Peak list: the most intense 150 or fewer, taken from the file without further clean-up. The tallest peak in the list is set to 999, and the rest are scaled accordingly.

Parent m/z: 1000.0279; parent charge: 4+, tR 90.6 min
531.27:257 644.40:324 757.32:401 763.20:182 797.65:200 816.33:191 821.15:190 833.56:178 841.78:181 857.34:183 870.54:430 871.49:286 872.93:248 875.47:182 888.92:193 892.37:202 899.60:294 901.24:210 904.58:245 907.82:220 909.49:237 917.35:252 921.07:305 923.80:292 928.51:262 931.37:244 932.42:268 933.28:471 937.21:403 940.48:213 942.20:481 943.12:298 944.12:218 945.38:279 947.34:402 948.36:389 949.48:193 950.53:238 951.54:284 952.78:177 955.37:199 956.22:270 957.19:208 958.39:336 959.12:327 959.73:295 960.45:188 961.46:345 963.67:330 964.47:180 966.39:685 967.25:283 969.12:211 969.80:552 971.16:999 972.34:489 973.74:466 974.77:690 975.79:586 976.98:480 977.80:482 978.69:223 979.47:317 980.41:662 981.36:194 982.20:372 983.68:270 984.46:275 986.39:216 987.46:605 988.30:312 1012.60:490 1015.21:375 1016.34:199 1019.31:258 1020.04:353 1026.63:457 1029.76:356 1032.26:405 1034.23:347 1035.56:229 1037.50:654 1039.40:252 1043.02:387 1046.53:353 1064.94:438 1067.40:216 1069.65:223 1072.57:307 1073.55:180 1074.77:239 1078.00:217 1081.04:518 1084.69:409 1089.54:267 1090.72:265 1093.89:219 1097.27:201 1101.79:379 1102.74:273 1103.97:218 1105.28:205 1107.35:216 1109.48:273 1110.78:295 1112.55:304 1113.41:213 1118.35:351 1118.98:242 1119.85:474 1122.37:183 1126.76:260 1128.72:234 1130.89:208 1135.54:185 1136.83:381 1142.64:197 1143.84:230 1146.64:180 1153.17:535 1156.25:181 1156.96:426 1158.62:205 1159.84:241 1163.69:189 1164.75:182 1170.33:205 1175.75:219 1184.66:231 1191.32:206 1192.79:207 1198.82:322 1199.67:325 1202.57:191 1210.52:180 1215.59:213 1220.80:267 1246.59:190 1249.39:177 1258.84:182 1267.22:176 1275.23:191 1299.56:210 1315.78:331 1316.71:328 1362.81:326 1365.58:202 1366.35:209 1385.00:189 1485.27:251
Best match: SLLGKDVLFLKDC[+57.0215]VGPEVENAC[+57.0215]ANPAAGTVILLENLR at M+1, probability 30% or SLLGKDVLFLKDC[+57.0215]VGPEVEN[+0.9840]AC[+57.0215]ANPAAGTVILLENLR, probability 15% or SLLGKDVLFLKDC[+57.0215]VGPEVENAC[+57.0215]AN[+0.9840]PAAGTVILLENLR, probability 10%
Measured neutral mass: 3996.082 Da (M+1 peak)
Fragment ions for the leading candidate: 531.27 [y4]; 644.40 [y5]; 870.54 [y7]; 871.49 [y7 13C]; 969.80 [y8]; 971.16 [y27 3+]; 973.74 [b9]; 986.39 [b18 2+]; 1198.82 [y11]; 1258.84 [b23 2+]; 1315.78 [b24 2+]

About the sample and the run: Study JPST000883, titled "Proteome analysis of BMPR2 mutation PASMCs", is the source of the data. Sample source (organism): Mus musculus. Digestion protease: trypsin. Spectrometer: Orbitrap Fusion ETD. Expect fragment mass errors of up to 0.5 m/z.